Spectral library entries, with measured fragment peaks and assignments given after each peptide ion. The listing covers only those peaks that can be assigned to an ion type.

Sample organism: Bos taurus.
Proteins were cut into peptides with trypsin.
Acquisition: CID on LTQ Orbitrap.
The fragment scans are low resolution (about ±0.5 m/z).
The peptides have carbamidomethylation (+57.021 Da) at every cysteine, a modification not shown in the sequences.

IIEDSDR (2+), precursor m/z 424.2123
199.09	15	a2
227.17	14	b2
377.19	4	y3
492.18	12	y4
493.21	3	y4 13C
621.31	100	y5
734.37	4	y6
Confidence: confident, 99%